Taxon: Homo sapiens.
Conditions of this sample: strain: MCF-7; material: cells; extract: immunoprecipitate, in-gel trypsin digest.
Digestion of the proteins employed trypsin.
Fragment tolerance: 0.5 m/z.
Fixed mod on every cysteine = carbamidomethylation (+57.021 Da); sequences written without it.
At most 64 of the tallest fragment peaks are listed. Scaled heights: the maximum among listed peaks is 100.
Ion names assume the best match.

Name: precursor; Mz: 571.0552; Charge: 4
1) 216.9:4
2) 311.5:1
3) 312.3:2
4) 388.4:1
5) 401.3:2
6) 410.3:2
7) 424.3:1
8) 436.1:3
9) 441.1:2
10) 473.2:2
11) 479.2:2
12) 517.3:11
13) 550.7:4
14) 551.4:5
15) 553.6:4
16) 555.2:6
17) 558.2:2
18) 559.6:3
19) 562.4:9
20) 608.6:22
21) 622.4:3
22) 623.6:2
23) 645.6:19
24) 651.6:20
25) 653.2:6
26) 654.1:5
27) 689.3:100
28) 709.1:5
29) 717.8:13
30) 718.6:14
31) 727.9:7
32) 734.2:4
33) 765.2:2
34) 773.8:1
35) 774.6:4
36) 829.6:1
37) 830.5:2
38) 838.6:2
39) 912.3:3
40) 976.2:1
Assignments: 551.4 (y4); 622.4 (y5); 653.2 (y11 2+); 436.1 (y11 3+); 717.8 (y12 2+); 774.6 (y13 2+); 838.6 (y14 2+); 912.3 (y15 2+); 608.6 (y15 3+); 651.6 (y16 3+); 689.3 (y17 3+); 216.9 (b2); 734.2 (b6); 517.3 (b9 2+)
Possible sequences: {"TDLEM[+15.9949]QIEGLKE[+14.0157]ELAYLKK": "low", "TDLEM[+15.9949]QIEGLKEE[+14.0157]LAYLKK": "very low", "TDLEM[+15.9949]QIEGLK[+14.0157]EELAYLKK": "very low"}
The peaks do not settle the modification site.
From protein: Keratin, type I cytoskeletal 19 (KRT19, P08727)
Position in protein: 198-216
Measured neutral mass: 2280.192 Da